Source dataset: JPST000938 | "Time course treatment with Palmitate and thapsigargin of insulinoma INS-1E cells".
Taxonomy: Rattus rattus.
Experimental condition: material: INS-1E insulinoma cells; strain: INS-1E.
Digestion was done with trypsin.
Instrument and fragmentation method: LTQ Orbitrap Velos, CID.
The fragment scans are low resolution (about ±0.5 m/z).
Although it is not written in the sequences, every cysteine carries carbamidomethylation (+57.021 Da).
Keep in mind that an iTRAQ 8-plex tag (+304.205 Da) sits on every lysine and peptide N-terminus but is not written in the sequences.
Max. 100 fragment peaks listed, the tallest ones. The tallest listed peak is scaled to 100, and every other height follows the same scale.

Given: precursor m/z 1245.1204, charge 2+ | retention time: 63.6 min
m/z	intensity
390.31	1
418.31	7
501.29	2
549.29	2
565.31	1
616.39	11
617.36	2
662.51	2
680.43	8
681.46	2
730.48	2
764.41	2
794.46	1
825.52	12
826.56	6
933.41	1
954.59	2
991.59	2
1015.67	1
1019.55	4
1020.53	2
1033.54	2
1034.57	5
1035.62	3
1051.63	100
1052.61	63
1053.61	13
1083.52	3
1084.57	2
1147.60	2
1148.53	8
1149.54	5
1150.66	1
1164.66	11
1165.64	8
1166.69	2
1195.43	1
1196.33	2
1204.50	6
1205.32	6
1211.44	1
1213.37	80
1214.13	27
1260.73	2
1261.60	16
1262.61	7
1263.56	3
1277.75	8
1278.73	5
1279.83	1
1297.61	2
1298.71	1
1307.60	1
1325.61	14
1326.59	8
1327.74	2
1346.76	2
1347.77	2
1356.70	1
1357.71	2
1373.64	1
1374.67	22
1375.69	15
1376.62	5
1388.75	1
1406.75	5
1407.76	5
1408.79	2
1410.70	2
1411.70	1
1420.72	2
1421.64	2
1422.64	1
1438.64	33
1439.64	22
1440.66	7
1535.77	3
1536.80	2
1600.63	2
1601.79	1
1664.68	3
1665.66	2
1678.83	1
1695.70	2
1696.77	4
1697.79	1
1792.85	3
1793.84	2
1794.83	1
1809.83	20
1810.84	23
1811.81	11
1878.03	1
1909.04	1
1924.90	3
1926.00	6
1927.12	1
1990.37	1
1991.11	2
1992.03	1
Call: IM(ox)DNCEELIPEYLNFIR
Reliability: firm
Competing matches: n/a
Chemical formula: C103[13C]7H173N26[15N]O34S2
Theoretical neutral mass: 2488.2285 Da
Cleavages seen: 8 of 16
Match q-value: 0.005
Peptide ends: one end was not made by the enzyme
Order not shown by the fragments: I1-M2, N4-E6, P10-E11, Y12-L13, N14-R17
Annotated peaks: y4 (549.29), b3 (680.43), b3 isotope (681.46), y6 (825.52), y6 isotope (826.56), y8-17 (1034.57), y8-17 isotope (1035.62), y8 (1051.63), y8 isotope (1052.61), b6 (1083.52), b6 isotope (1084.57), y9 (1164.66), y9 isotope (1165.64), y10 (1277.75), y10 isotope (1278.73), a8 (1297.61), b8 (1325.61), b8 isotope (1326.59), y11 (1406.75), y11 isotope (1407.76), a9 (1410.70), b9 (1438.64), b9 isotope (1439.64), b11 (1664.68), b11 isotope (1665.66), y14-17 (1792.85), y14-17 isotope (1793.84), y14 or b12-18 (1809.83), y15 (1924.90)